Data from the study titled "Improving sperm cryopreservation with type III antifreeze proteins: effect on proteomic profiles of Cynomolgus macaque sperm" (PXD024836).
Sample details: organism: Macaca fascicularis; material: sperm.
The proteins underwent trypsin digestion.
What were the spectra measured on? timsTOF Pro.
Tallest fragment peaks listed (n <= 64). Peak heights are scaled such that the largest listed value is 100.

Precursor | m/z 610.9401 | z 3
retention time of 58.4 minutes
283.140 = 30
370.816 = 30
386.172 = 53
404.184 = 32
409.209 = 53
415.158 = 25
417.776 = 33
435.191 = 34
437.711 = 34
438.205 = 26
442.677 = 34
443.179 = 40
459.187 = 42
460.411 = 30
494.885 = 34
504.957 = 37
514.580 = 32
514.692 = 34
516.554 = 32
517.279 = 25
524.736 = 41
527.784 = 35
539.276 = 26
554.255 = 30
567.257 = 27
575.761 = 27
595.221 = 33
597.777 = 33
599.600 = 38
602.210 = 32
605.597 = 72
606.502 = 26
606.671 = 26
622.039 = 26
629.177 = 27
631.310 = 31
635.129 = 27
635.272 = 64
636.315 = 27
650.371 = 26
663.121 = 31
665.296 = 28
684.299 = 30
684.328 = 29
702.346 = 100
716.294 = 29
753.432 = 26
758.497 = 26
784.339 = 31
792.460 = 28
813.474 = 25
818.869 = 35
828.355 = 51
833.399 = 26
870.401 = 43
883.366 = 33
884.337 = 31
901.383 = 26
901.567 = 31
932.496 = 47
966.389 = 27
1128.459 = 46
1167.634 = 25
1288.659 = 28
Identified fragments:
ion	m/z
y4	517.279
y5	631.310
y6	702.346
y7	833.399
b7-H2O	883.366
b7	901.383
Proposed peptide: WLDAHYDPMANIHTF
Conf.: good, 90%
Modifications: none; Molecular formula: C85H115N21O23S; Theoretical neutral mass: 1829.8195 Da; Precursor error: -11.5 ppm; Bond coverage: 5 of 14; Order not shown by the fragments: W1-D7, I12-F15